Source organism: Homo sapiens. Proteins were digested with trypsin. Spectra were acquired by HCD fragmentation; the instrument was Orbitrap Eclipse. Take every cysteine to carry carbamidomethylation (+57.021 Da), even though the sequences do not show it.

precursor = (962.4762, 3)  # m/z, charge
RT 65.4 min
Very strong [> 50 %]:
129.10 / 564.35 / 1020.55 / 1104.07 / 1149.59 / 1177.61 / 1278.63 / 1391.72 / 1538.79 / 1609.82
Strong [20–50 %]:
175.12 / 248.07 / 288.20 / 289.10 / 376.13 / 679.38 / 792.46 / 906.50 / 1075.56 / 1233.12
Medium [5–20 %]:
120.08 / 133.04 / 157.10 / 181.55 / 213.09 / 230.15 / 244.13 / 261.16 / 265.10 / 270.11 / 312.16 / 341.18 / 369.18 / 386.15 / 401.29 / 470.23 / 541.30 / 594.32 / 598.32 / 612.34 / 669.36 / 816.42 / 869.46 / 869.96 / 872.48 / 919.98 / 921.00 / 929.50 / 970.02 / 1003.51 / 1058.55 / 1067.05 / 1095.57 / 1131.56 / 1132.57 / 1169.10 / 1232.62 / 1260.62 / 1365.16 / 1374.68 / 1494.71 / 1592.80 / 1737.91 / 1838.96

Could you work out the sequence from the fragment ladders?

The precursor ion at m/z 962.4762 carries charge 3+, so its neutral mass is 2884.407 Da.

Starting from water plus a proton (19.018), the y series reads from the C-terminus:
y1 175.12: +156.10 = R
y2 288.20: +113.08 = L/I
y3 401.29: +113.09 = L/I
y4 564.35: +163.06 = Y
y5 679.38: +115.03 = D
y6 792.46: +113.08 = L/I
y7 906.50: +114.04 = N
y8 1020.55: +114.05 = N
y9 1149.59: +129.04 = E
y10 1278.63: +129.04 = E
y11 1391.72: +113.09 = L/I
y12 1538.79: +147.07 = F
y13 1609.82: +71.03 = A
y14 1737.91: +128.09 = K
y15 1838.96: +101.05 = T
Interval from the last y ion to the full peptide (MH+): 1046.45 = residues left unassigned

b ladder from the N-terminus, baseline proton = 1.007:
b 157.10: +156.09 = perhaps R, or G + V (order unknown)
b 244.13: +87.03 = S
b 1494.71: +1250.58 = residues left unassigned

The complement of y 1838.96 lies 803.33 from b 244.13: residues left unassigned

Reading, N- to C-terminus: [156.09 Da]S[803.33 Da]TKAFLEENNLDYLLR (unresolved stretches are given as masses). L is written for L/I.

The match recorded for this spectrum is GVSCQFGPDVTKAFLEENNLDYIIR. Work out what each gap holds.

156.09 Da is GV, whose residues add up to 156.090.
803.33 Da is C[Carbamidomethyl]QFGPDV, whose residues add up to 803.327.
Total: 2884.407 Da calculated, 2884.407 Da from the precursor.

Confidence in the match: 99%
Assigned peaks: 175.12 -> y1, 288.20 -> y2, 401.29 -> y3, 564.35 -> y4, 679.38 -> y5, 792.46 -> y6, 906.50 -> y7, 1020.55 -> y8, 1149.59 -> y9, 1278.63 -> y10, 1391.72 -> y11, 1538.79 -> y12, 1609.82 -> y13, 1737.91 -> y14, 869.46 -> y14^2, 1838.96 -> y15, 919.98 -> y15^2, 1075.56 -> y18^2, 1104.07 -> y19^2, 1177.61 -> y20^2, 1365.16 -> y23^2, 157.10 -> b2, 244.13 -> b3, 1494.71 -> b14, 1003.51 -> y8-17, 1132.57 -> y9-17, 1260.62 -> y10-18, 1374.68 -> y11-17, 1592.80 -> y13-17, 1067.05 -> y18-17^2, 1095.57 -> y19-17^2, 1169.10 -> y20-17^2, 1232.62 -> y21-18^2, 1233.12 -> y21-17^2, 386.15 -> b4-18, 129.10 -> a2, 213.09 -> int. PD, 230.15 -> int. TK, 248.07 -> int. SC, 270.11 -> int. GPD, 289.10 -> int. CQ, 312.16 -> int. PDV, 369.18 -> int. GPDV, 376.13 -> int. SCQ, 541.30 -> int. PDVTK, 612.34 -> int. PDVTKA, 120.08 -> immonium F, 133.04 -> immonium C(cam), 869.96 -> y14^2 isotope